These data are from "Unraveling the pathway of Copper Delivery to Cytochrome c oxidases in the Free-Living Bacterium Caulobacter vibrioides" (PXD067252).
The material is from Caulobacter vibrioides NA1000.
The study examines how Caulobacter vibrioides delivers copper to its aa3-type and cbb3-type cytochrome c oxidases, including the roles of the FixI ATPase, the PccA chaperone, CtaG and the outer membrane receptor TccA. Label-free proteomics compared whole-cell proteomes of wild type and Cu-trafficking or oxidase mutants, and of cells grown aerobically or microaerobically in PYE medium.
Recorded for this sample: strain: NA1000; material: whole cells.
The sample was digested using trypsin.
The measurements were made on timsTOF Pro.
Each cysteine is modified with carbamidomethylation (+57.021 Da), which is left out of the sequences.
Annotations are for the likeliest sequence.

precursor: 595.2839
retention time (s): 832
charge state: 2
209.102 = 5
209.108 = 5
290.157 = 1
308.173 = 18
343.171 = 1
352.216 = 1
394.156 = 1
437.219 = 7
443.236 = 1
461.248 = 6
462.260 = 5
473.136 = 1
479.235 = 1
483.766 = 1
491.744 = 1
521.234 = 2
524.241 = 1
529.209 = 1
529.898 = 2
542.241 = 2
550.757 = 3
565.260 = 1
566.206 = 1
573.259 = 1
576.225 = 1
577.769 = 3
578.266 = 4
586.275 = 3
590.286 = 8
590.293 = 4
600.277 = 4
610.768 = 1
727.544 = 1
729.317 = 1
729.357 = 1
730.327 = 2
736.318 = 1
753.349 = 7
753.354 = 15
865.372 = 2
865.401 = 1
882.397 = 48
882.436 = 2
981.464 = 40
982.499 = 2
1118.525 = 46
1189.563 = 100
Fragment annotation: y4 = 461.248; y5 +E = 590.286; y6 +Y = 753.354; y7 +E = 882.397; y8 +V = 981.464; y9 +H = 1118.525; b2 +AH = 209.102; b3 +V = 308.173; b4 +E = 437.219; b5 +Y = 600.277; b6 +E = 729.317; y3-NH3 = 343.171; y4-H2O = 443.236; y5-NH3 = 573.259; y6-NH3 = 736.318; y7-NH3 = 865.372; y9-H2O++ = 550.757; b3-H2O = 290.157; precursor-H2O++ = 586.275; precursor = 1189.563
Top candidate: AHVEYETANR (99%)
Backbone bonds with an ion: 6 of 9 | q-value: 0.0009 | Organism: Caulobacter vibrioides | Neutral mass: 1188.553 Da | Termini: one end was not made by the enzyme | Residues whose order the peaks leave open: T7-R10